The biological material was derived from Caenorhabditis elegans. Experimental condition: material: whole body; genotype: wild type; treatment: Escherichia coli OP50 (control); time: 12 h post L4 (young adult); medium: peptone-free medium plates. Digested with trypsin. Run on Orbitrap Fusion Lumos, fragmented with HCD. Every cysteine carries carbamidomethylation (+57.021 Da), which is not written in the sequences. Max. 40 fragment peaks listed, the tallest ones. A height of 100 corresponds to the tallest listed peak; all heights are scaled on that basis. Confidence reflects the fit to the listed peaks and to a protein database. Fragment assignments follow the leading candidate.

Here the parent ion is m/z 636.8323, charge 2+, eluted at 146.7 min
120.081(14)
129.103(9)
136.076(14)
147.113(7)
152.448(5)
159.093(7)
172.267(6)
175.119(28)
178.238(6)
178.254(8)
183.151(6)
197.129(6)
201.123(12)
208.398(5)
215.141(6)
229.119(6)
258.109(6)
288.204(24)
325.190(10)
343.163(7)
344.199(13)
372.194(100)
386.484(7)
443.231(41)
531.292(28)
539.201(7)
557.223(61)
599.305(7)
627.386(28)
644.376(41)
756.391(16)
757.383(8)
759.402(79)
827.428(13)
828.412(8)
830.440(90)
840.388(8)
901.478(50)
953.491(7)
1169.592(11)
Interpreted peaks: y1 +R 175.119; y2 +I 288.204; y4 +NE 531.292; y5 +L 644.376; y6 +D 759.402; y7 +A 830.440; y8 +A 901.478; b3 +(pyro)-QFL 372.194; b4 +A 443.231; a3 344.199; internal DL-CO 201.123; internal DL 229.119; internal AAD 258.109; internal DLN 343.163; F immonium 120.081
First choice: (pyro)-QFLAADLNEIR [0.99]
Modified residues: cyclisation to pyroglutamate on the N-terminus; Precursor mass error: -0.7 ppm; Matched intensity: 66%; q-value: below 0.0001; Source protein: Delta(9)-fatty-acid desaturase fat-5 (fat-5, G5ED44); Protein positions: 13-23; Organism: Caenorhabditis elegans; Neutral mass: 1271.650 Da